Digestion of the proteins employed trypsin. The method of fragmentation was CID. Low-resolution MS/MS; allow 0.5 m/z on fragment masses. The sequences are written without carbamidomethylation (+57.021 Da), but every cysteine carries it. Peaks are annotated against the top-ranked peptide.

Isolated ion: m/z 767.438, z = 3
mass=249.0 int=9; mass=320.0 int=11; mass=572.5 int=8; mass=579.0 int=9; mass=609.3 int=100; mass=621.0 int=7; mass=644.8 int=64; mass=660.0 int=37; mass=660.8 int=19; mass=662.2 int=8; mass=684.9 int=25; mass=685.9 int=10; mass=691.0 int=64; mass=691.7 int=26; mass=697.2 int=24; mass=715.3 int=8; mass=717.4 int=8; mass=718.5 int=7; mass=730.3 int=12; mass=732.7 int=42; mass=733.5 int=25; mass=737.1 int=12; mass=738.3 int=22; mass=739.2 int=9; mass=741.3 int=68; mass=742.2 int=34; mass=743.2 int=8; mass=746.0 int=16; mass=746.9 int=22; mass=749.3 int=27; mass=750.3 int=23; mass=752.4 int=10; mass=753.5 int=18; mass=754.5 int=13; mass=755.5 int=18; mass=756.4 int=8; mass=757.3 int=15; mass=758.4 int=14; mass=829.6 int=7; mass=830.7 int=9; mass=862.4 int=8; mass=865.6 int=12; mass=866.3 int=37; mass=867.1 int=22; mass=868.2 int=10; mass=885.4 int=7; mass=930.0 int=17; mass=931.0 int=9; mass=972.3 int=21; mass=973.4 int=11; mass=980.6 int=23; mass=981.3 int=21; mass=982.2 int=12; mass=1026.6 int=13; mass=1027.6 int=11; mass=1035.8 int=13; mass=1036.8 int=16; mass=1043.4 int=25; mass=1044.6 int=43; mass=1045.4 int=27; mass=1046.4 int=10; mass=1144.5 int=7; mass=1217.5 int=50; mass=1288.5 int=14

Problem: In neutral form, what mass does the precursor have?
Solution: Neutral mass: 2299.292 Da; formula: (m/z − 1.00728) × 3.

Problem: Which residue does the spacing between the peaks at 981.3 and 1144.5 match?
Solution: With a residue mass of 163.1, tyrosine (Y) matches the gap of 163.2.

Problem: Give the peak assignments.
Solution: 757.3: y6 | 885.4: y7 +K | 972.3: y8 +S | 1043.4: y9 +A | 579.0: y10^2 +I | 660.0: y11^2 +Y | 717.4: y12^2 +N | 830.7: y14^2 +IL | 866.3: y15^2 +A | 930.0: y16^2 +K | 980.6: y17^2 +T | 1044.6: y18^2 +Q | 981.3: b9 | 1144.5: b10 +Y | 572.5: b10^2 | 621.0: b11-NH3^2 | 973.4: y8 isotope | 982.2: b9 isotope

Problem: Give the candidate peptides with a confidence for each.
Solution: LVQTKAILNYIASKYNLYGK, probability 99%

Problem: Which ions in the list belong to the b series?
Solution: b9 and b10.

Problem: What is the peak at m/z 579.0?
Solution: The peak at m/z 579.0 belongs to y10^2, i.e. the last 10 residues (IASKYNLYGK), charge 2+.